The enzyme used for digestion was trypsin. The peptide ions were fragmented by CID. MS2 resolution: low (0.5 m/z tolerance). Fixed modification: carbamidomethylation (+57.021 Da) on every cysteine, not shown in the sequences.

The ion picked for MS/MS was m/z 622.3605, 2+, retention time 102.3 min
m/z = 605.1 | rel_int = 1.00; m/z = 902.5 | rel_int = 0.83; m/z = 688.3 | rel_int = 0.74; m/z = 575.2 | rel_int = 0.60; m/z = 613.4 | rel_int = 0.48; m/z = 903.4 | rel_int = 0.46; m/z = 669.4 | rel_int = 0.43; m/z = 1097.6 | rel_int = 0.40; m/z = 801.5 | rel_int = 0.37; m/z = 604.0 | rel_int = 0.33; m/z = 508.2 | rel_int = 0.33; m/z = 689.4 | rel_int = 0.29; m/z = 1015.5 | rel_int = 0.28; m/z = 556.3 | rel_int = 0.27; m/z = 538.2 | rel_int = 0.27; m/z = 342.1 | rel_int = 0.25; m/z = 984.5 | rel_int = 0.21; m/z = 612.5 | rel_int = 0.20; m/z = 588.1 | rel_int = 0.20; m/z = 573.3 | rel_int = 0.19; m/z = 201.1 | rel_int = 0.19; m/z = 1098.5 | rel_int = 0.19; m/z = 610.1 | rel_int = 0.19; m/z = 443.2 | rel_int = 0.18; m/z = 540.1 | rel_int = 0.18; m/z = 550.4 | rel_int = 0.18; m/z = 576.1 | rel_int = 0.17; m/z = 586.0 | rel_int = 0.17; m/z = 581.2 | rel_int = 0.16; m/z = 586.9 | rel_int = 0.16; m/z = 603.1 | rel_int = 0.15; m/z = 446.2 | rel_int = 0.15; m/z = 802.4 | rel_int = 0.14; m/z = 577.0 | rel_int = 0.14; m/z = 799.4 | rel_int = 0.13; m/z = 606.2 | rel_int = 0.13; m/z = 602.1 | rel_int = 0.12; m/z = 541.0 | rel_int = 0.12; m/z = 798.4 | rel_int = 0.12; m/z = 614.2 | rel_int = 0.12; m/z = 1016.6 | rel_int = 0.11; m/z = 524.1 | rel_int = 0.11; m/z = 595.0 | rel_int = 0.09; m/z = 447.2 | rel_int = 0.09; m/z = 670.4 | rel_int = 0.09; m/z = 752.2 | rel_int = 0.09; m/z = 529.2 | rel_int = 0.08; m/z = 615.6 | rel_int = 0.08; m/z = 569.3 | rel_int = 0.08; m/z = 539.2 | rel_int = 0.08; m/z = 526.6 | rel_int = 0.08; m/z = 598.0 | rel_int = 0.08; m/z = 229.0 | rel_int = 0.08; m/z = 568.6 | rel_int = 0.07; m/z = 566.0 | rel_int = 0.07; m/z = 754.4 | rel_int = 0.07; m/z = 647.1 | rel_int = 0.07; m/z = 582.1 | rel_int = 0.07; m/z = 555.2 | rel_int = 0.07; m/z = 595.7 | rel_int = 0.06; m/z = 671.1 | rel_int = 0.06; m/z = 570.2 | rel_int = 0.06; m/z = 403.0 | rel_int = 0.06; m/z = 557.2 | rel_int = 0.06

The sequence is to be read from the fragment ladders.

The precursor sits at m/z 622.3605 with charge 2+, so the neutral mass is 1242.706 Da.

Stepping through the y ions from the C-terminus, beginning from water plus a proton (19.018):
y? 446.2: +427.2 = a gap (residues unknown)
y? 575.2: +129.0 = E
y? 688.3: +113.1 = L/I
y? 801.5: +113.2 = L/I
y? 902.5: +101.0 = T
y? 1015.5: +113.0 = L/I
From the last y ion to the whole peptide (MH+): 228.2 = a gap consistent with D + L/I, or E + V, or M + P, or N + N

b series from the N-terminal end, starting value H+ (1.007):
b2 229.0: +228.0 = a gap consistent with D + L/I, or E + V, or M + P, or N + N
b3 342.1: +113.1 = L/I
b4 443.2: +101.1 = T
b5 556.3: +113.1 = L/I
b6 669.4: +113.1 = L/I
b7 798.4: +129.0 = E
b? 984.5: +186.1 = a gap consistent with W, or A + D, or E + G, or S + V
b? 1097.6: +113.1 = L/I
Remainder from the last b ion to MH+ minus water: 128.1 = K/Q

That gives [228.0]LTLLE[186.1]L(K/Q); these steps do not settle the rest. Read L as L or I.

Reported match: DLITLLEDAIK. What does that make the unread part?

The gap of 228.0 is DL, calculated 228.111.
The gap of 186.1 is DA, calculated 186.064.
The whole peptide comes to 1242.707 Da, against 1242.706 measured.

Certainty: almost certain
Peak annotations: [(201.1, "a2"), (229.0, "b2"), (342.1, "b3"), (443.2, "b4"), (446.2, "y4"), (508.2, "y9++"), (538.2, "b5-H2O"), (539.2, "b5-H2O isotope"), (556.3, "b5"), (575.2, "y5"), (576.1, "y5 isotope"), (613.4, "prec-H2O++"), (669.4, "b6"), (670.4, "b6 isotope"), (688.3, "y6"), (689.4, "y6 isotope"), (798.4, "b7"), (801.5, "y7"), (802.4, "y7 isotope"), (902.5, "y8"), (903.4, "y8 isotope"), (984.5, "b9"), (1015.5, "y9"), (1016.6, "y9 isotope"), (1097.6, "b10"), (1098.5, "b10 isotope")]